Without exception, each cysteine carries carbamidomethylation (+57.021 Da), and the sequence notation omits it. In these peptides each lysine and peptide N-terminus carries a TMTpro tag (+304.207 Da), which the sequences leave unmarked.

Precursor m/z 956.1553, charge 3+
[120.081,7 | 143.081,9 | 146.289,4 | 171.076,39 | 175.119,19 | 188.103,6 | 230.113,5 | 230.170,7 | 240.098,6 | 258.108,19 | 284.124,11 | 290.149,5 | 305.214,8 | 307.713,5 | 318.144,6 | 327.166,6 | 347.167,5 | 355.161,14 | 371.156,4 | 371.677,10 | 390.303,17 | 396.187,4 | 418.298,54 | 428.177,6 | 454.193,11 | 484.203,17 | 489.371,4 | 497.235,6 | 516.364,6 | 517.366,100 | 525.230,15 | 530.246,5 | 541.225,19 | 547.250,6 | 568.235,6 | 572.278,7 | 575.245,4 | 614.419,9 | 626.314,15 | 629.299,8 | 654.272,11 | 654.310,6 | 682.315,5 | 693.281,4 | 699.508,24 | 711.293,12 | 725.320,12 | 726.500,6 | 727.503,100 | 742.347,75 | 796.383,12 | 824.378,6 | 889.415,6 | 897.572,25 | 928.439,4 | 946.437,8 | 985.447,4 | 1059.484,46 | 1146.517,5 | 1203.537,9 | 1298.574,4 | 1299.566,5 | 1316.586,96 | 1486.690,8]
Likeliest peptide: IVPLP(ox)GP(ox)P(ox)GAEGLP(ox)GSP(ox)GFP(ox)GPQGDR 75%; alternatively something unlisted 25%
Observed mass: 2865.444 Da
Ion assignments:
[120.081,7 = immonium F | 143.081,9 = internal-P(ox)G-CO | 146.289,4 = unassigned | 171.076,39 = internal-P(ox)G | 175.119,19 = y1 | 188.103,6 = unassigned | 230.113,5 = unassigned | 230.170,7 = unassigned | 240.098,6 = internal-GAE-H2O | 258.108,19 = internal-GAE | 284.124,11 = internal-P(ox)GP(ox) | 290.149,5 = y2 | 305.214,8 = intact tag | 307.713,5 = unassigned | 318.144,6 = internal-P(ox)GF | 327.166,6 = unassigned | 347.167,5 = y3 | 355.161,14 = internal-P(ox)P(ox)GA | 371.156,4 = internal-P(ox)GAE | 371.677,10 = y7^2 | 390.303,17 = a1 | 396.187,4 = internal-P(ox)GPQ | 418.298,54 = b1 | 428.177,6 = internal-P(ox)GAEG | 454.193,11 = internal-P(ox)GP(ox)P(ox)G | 484.203,17 = internal-P(ox)P(ox)GAE | 489.371,4 = a2 | 497.235,6 = unassigned | 516.364,6 = unassigned | 517.366,100 = b2 | 525.230,15 = internal-P(ox)GP(ox)P(ox)GA | 530.246,5 = y10^2 | 541.225,19 = internal-P(ox)P(ox)GAEG | 547.250,6 = unassigned | 568.235,6 = internal-P(ox)GPQGD | 572.278,7 = y5 | 575.245,4 = internal-P(ox)GSP(ox)GF | 614.419,9 = b3 | 626.314,15 = unassigned | 629.299,8 = y6 | 654.272,11 = unassigned | 654.310,6 = unassigned | 682.315,5 = unassigned | 693.281,4 = unassigned | 699.508,24 = a4 | 711.293,12 = unassigned | 725.320,12 = y7-NH3 | 726.500,6 = unassigned | 727.503,100 = b4 | 742.347,75 = y7 | 796.383,12 = unassigned | 824.378,6 = unassigned | 889.415,6 = y8 | 897.572,25 = b6 | 928.439,4 = unassigned | 946.437,8 = y9 | 985.447,4 = y20^2 | 1059.484,46 = y10 | 1146.517,5 = y11 | 1203.537,9 = y12 | 1298.574,4 = y13-H2O | 1299.566,5 = y13-NH3 | 1316.586,96 = y13 | 1486.690,8 = y15]

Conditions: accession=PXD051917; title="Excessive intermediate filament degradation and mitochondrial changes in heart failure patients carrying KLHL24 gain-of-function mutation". Biological source: Homo sapiens. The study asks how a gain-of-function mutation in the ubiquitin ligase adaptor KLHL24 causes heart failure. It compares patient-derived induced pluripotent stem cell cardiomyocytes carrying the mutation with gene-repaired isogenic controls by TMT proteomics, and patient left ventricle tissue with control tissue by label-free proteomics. The digest was prepared with trypsin. For these measurements the instrument was Orbitrap Exploris 480 and fragmentation was done by HCD.